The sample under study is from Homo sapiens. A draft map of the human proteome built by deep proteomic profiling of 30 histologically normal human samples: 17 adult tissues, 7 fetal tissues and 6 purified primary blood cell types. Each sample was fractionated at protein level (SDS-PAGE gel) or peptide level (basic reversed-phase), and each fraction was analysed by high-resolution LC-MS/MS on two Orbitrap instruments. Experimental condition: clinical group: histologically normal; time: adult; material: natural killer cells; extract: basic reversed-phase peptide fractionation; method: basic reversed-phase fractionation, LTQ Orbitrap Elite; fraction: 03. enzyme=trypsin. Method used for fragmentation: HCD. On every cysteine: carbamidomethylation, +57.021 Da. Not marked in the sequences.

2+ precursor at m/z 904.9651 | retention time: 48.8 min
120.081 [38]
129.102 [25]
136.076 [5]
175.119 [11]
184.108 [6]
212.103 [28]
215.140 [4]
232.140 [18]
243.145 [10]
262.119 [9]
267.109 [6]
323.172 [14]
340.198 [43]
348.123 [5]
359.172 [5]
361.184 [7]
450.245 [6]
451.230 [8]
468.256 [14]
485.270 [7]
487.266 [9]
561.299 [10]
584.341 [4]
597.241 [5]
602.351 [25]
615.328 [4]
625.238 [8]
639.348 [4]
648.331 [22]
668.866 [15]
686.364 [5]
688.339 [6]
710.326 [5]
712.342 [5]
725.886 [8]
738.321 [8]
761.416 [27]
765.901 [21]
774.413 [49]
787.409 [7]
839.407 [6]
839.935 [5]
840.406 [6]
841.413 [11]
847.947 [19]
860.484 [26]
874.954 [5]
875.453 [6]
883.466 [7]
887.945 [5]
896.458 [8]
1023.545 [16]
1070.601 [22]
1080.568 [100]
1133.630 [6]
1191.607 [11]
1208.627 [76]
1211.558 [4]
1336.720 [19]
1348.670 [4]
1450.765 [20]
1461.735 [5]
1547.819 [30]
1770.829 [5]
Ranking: {"(carb)-AFPNKQGYVLSSIEGR": "99%"}
Calculated mass: 1807.9217 Da; Error: -3.3 ppm; Share of listed intensity explained: 74%; Taxon: Homo sapiens; Observed mass: 1807.916 Da; Order not shown by the fragments: S12-I13
Identified fragments:
120.081 → imm F
136.076 → imm Y
175.119 → y1
184.108 → PN-CO internal
212.103 → PN internal
232.140 → y2
243.145 → NK internal
262.119 → b2
340.198 → PNK internal
359.172 → b3
361.184 → y3
468.256 → PNKQ internal
487.266 → FPNK internal
561.299 → y5
648.331 → y6
668.866 → y12++
688.339 → PNKQGY internal
712.342 → b6-NH3
725.886 → y13++
761.416 → y7
765.901 → y14-NH3++
774.413 → y14++
847.947 → y15++
860.484 → y8
896.458 → precursor-NH3++
1023.545 → y9
1080.568 → y10
1191.607 → y11-NH3
1208.627 → y11
1336.720 → y12
1450.765 → y13
1547.819 → y14